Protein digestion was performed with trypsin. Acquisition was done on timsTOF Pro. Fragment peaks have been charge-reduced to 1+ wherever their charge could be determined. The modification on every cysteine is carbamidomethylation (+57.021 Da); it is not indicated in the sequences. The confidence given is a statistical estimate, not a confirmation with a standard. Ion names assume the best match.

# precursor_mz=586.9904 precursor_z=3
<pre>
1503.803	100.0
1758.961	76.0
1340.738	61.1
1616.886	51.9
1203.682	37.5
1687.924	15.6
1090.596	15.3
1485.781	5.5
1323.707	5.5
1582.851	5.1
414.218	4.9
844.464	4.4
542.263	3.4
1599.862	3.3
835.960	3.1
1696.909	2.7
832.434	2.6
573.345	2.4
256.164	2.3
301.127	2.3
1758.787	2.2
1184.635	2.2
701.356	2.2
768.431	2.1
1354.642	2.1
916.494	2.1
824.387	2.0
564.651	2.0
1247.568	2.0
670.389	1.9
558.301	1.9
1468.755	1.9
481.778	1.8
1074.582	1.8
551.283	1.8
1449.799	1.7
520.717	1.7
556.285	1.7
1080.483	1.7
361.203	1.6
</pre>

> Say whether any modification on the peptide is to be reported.
No modifications to list.

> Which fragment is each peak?
  573.35 y4
  481.78 y7²⁺ +LFE
  1090.60 y8 +Q
  1203.68 y9 +L
  1340.74 y10 +H
  1503.80 y11 +Y
  1616.89 y12 +I
  1687.92 y13 +A
  844.46 y13²⁺
  256.16 b3 +AAI
  556.29 b5 +YH
  832.43 y6-NH3
  1323.71 y10-NH3
  1485.78 y11-H2O
  1599.86 y12-NH3
  1758.96 parent
  301.13 int YH

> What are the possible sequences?
AAIYHLQLFEELRR
Conf.: firm, 99%

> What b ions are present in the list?
b3 and b5.

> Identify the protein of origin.
Pyruvate kinase PKM (Pkm, P52480), residues 387 to 400.

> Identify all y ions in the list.
y4, y7, y8, y9, y10, y11, y12 and y13.